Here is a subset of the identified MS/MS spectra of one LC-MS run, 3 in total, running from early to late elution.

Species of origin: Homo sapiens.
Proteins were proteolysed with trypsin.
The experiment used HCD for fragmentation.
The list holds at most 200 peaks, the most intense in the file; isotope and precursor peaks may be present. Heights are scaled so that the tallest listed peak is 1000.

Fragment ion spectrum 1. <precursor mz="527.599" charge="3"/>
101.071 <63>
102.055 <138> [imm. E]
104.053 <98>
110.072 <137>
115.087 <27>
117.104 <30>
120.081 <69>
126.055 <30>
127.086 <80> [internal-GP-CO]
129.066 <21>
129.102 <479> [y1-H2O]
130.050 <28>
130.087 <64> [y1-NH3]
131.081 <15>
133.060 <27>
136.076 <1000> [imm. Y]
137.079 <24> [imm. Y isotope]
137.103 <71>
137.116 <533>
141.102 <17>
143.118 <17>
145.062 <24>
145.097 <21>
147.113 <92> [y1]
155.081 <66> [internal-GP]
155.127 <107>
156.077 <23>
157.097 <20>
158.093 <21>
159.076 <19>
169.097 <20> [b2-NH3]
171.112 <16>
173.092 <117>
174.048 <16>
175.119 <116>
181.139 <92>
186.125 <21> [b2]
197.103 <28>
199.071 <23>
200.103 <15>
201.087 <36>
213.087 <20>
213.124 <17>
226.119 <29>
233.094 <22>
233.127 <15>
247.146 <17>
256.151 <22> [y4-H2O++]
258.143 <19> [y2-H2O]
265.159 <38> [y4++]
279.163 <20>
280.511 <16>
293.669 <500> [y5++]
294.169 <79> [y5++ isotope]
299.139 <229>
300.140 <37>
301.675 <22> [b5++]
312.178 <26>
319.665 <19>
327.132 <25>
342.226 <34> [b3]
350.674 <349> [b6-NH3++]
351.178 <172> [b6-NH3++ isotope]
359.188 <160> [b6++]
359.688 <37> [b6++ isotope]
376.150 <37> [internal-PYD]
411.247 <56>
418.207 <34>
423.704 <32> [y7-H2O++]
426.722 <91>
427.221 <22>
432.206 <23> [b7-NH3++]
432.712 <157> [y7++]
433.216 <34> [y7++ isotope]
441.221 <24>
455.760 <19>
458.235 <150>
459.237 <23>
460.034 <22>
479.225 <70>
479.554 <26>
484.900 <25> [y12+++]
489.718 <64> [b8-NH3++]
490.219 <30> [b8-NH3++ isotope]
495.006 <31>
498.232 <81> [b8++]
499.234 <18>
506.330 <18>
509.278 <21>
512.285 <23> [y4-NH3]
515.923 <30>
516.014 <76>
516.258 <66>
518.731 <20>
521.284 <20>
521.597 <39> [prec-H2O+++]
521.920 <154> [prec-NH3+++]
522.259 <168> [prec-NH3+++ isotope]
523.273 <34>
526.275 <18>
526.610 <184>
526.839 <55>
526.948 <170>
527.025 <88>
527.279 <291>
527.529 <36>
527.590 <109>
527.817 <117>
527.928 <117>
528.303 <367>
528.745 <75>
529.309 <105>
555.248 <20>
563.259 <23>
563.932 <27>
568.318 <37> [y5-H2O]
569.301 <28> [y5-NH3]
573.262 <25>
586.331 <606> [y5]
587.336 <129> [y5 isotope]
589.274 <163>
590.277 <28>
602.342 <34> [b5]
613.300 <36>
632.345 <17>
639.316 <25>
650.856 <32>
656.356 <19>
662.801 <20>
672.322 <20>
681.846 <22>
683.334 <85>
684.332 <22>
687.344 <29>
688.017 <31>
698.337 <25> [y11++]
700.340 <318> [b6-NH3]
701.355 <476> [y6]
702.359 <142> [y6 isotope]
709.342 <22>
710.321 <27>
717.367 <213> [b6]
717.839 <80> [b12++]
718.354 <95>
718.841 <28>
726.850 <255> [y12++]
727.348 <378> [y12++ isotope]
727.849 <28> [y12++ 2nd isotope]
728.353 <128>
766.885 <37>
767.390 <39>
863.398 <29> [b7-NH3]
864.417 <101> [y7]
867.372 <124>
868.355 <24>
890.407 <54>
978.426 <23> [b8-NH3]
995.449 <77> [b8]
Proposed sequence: KGRPYDYN[Deamidated]GPREK (0.99)
Theoretical neutral mass: 1579.7743 Da

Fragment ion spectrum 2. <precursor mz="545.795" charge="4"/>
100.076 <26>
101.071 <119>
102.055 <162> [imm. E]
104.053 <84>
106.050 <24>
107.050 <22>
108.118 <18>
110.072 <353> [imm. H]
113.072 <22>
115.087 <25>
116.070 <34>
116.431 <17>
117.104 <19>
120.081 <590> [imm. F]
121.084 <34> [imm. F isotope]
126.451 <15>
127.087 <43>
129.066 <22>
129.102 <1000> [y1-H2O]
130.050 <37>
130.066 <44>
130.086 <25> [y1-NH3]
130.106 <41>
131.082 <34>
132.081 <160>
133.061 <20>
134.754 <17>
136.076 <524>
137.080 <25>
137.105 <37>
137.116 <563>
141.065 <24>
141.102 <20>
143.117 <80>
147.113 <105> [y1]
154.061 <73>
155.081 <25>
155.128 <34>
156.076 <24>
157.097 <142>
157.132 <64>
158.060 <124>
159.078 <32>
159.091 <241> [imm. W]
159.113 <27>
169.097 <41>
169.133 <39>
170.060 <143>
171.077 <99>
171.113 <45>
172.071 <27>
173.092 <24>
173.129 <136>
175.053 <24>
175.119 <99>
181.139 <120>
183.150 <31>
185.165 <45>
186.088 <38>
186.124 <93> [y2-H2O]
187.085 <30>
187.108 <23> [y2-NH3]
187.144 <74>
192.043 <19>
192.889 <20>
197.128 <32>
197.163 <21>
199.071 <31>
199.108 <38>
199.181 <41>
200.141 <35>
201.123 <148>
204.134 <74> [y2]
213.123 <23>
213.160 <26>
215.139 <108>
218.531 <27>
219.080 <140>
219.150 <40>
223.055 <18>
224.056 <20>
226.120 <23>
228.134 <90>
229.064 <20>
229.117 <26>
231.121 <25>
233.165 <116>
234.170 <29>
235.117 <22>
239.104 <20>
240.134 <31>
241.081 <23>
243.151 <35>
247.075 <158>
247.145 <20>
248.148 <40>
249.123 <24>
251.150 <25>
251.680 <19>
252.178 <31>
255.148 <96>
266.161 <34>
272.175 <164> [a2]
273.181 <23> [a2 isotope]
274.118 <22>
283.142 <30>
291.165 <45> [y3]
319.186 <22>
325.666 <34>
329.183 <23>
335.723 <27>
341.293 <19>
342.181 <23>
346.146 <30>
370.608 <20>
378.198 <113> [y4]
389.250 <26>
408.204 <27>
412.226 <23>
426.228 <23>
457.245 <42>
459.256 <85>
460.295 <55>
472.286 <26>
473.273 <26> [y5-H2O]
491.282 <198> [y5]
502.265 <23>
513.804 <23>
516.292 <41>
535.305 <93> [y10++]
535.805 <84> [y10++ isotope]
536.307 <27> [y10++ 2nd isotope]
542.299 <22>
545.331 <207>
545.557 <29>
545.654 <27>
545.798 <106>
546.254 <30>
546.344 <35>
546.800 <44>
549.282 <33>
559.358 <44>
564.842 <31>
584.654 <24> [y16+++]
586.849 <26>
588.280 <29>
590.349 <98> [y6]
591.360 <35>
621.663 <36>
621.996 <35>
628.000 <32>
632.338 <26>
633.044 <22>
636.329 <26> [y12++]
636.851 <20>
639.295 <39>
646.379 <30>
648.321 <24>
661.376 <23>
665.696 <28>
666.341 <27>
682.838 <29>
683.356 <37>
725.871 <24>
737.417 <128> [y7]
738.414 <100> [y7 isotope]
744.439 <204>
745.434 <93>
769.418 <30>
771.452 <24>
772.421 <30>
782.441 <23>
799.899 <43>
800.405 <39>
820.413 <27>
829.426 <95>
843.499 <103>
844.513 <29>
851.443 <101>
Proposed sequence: WIESKHKSDFGKFVLSSGK (0.90)
Theoretical neutral mass: 2179.1426 Da

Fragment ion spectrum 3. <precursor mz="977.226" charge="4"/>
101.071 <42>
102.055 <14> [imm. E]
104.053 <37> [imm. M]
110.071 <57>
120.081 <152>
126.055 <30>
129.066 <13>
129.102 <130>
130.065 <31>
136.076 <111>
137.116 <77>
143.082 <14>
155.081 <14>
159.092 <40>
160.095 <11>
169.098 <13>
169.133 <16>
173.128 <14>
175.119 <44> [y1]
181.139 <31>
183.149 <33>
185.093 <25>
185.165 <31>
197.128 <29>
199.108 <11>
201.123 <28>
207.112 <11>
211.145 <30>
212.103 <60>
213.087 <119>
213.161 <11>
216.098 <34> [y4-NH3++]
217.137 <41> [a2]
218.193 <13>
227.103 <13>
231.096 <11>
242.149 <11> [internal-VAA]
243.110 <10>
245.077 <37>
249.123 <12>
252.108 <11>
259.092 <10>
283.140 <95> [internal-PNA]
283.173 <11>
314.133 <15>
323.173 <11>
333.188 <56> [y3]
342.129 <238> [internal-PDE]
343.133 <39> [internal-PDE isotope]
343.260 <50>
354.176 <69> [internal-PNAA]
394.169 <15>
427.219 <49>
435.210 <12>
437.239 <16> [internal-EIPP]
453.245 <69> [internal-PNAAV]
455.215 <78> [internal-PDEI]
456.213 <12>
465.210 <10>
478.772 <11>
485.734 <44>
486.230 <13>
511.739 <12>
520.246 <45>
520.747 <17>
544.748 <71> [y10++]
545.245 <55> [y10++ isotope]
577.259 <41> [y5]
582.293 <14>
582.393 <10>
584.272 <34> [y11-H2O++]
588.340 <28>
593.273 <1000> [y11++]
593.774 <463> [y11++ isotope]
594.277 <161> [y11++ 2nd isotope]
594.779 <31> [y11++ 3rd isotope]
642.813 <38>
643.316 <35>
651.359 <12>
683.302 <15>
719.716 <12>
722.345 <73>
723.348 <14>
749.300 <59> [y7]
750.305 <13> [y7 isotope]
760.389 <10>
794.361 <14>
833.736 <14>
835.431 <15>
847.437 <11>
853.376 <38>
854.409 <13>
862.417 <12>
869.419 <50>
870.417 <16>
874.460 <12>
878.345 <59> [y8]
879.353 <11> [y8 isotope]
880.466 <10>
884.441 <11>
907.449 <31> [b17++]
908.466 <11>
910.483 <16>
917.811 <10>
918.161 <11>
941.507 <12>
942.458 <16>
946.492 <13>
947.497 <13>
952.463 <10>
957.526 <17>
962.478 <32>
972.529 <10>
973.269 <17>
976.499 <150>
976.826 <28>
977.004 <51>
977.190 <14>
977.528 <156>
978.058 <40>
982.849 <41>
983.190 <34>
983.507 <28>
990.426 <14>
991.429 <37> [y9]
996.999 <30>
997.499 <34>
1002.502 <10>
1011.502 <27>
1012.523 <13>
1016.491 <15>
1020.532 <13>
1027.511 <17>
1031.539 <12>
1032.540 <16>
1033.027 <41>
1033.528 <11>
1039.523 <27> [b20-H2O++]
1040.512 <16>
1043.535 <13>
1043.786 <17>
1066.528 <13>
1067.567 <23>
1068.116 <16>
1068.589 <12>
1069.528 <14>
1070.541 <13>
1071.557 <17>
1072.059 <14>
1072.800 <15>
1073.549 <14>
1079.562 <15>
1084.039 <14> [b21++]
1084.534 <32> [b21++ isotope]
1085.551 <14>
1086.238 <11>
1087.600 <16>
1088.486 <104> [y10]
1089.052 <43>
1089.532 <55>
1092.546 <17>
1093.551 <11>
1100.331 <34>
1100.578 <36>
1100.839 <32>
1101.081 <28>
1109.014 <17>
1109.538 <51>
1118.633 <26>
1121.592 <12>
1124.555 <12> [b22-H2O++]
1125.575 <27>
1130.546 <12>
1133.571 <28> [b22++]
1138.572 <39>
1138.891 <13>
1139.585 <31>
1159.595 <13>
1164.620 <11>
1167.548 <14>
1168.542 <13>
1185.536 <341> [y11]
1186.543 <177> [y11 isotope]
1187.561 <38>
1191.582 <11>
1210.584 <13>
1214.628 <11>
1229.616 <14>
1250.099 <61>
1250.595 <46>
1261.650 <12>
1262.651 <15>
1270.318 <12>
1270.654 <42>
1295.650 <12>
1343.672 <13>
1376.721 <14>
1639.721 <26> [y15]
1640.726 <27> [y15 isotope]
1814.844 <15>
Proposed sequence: MIKLGLGIDEDEVAAEEPNAAVPDEIPPLEGDEDASR picked at isotope +1 (0.90)
Theoretical neutral mass: 3903.8572 Da